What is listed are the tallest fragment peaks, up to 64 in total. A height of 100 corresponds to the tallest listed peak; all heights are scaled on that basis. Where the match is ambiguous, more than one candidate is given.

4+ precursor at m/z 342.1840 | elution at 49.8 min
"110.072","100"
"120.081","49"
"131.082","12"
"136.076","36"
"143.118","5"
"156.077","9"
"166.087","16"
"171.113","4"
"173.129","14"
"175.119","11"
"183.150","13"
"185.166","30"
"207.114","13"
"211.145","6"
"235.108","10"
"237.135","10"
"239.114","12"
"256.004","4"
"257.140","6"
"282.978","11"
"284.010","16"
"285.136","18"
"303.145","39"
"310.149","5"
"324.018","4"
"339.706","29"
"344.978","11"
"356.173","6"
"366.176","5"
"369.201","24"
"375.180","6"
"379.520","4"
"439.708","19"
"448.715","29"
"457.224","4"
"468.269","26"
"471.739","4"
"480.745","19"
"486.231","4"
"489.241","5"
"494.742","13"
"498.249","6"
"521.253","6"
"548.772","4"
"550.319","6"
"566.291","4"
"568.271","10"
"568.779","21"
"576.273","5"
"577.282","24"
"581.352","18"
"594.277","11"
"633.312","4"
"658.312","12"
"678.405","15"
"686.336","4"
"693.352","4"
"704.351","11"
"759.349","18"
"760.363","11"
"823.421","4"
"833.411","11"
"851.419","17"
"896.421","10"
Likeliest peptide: VLGTVHTHAFHF (confident)
Modifications: none; Formula: C65H92N18O15; Error: +5.8 ppm; Intensity explained: 47%; Bonds covered: 8 of 11; Protein: Amine oxidase [copper-containing] 2 (AOC2, O75106); Residues: 511-522; Measured neutral mass: 1364.707 Da; Residues the ladder does not order: V1-L2, H6-T7, A9-F10
Annotation:
110.07,imm H
120.08,imm F
143.12,int LG-CO
166.09,y1
171.11,int LG
185.17,a2
237.14,int VH
239.11,int HT
285.14,y2-H2O
303.15,y2
310.15,int THA
356.17,int HAF
439.71,y7-H2O^2
448.72,y7^2
457.22,int THAF
489.24,y8-H2O^2
498.25,y8^2
521.25,y4
548.77,y9^2
568.27,y10-H2O^2
577.28,y10^2
658.31,y5
896.42,y7

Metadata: Material from Homo sapiens was analysed. Fragmented by HCD.